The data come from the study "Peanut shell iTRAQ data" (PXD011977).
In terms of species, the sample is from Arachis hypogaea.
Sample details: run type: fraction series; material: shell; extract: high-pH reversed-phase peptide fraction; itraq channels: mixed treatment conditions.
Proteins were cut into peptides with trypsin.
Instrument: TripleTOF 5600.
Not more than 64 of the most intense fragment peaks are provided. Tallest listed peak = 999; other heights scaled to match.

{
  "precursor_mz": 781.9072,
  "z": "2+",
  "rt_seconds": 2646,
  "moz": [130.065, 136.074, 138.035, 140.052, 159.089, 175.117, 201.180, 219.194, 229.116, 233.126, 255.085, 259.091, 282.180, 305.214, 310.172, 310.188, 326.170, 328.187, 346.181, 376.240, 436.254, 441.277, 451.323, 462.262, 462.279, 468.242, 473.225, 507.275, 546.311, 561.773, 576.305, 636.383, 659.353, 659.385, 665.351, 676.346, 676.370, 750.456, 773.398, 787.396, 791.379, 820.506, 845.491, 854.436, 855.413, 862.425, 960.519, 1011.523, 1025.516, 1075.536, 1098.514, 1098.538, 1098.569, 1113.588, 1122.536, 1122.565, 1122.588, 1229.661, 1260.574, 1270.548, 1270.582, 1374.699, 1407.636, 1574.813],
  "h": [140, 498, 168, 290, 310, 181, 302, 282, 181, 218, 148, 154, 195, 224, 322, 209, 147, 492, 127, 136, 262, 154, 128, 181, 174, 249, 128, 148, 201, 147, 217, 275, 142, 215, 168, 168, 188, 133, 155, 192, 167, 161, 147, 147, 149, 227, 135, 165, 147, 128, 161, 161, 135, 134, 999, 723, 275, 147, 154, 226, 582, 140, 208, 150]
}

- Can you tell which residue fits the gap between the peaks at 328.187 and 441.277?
  The separation is 113.090, consistent with leucine or isoleucine (L/I) at residue mass 113.084.

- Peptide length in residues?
  14 amino acid residues.

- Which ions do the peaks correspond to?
    175.117 y1+
  462.262 y4+
  676.370 y6+
  791.379 y7+
  862.425 y8+
  1122.536 y10+
  561.773 y10++
  229.116 b2+
  328.187 b3+
  441.277 b4+
  310.172 b3-H2O+
  773.398 parent-NH3++
  136.074 immonium Y

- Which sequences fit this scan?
  [Acetyl]-VSVLPYADVDSSLR
Match probability: 0.99
Close rivals: nothing close